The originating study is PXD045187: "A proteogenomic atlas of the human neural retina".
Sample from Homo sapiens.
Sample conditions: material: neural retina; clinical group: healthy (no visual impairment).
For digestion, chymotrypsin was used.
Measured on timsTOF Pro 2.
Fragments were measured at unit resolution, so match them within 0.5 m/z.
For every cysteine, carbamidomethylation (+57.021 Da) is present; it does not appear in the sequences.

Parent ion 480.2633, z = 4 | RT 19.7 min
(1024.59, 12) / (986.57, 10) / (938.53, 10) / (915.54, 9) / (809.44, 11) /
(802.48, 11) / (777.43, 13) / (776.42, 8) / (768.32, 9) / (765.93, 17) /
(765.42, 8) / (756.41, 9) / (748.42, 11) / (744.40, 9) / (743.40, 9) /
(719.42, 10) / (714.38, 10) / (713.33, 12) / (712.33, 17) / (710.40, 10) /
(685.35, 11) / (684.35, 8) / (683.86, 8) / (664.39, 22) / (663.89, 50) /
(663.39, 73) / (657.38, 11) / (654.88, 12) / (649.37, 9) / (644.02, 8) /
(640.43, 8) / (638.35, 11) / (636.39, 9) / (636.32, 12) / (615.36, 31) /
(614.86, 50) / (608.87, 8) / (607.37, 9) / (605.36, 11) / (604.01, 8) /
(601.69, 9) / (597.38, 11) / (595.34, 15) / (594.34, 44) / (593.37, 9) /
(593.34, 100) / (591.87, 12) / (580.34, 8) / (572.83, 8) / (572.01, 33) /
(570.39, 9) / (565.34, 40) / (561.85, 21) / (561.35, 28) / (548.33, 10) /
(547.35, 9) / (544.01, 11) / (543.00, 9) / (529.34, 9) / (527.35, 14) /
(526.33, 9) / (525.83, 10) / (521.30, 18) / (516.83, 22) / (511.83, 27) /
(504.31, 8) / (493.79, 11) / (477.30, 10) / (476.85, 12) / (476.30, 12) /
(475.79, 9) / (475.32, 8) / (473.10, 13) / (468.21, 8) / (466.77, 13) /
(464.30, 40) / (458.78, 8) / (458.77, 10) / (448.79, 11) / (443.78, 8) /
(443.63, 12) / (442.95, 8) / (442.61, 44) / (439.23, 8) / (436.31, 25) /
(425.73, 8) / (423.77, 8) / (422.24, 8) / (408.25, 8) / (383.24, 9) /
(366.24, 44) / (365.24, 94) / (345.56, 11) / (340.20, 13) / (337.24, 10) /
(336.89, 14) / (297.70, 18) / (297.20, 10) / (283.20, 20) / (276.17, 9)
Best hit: ARHVEPGNAAIREKLAW
Probability: 99%
Lower-ranked matches: none in contention
Elemental formula: C85H136N28O23 | Precursor error: -4.8 ppm | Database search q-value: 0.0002 | Protein match: Hydroxyacylglutathione hydrolase, mitochondrial (HAGH, Q16775)
Peak labels: 276.17 y2, 802.48 y6, 915.54 y7, 986.57 y8, 529.34 y9 2+, 614.86 y11 2+, 663.39 y12 2+, 442.61 y12 3+, 777.43 y14 2+, 365.24 b3, 464.30 b4, 593.34 b5, 466.77 b9 2+, 765.42 b14 2+, 572.01 b16 3+, 422.24 b8-H2O 2+, 337.24 a3